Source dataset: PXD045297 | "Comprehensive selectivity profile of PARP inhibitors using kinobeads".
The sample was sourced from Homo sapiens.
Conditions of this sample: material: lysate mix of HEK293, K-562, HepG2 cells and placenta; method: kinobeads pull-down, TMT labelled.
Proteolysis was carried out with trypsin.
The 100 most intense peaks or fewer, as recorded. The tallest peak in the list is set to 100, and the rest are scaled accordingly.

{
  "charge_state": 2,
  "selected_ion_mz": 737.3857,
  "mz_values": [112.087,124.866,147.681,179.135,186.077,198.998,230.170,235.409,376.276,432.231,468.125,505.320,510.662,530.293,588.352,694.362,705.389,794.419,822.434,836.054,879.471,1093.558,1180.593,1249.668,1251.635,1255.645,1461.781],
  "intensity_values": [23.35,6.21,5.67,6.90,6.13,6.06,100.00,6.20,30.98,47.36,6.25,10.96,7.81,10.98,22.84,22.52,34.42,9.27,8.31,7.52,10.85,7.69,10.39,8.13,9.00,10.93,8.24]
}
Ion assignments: 230.170 cleaved tag | 376.276 y1 | 432.231 b2 | 505.320 y2 | 694.362 b4 | 705.389 p-CH4SO(2+)
Peptide: [TMT6plex]-SDVYQM[Oxidation]EK[TMT6plex]
P(correct): 99%
Alternative assignments: nothing close
Elemental formula: C58[13C]8H106N12[15N]2O21S | Explained intensity: 55% | Backbone bonds with an ion: 4 of 7 | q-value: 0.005 | Protein match: Protein-tyrosine kinase 2-beta (PTK2B, Q14289) | Protein positions: 680-687 | Order taken from the database: S1-D2, V3-Y4, Q5-M6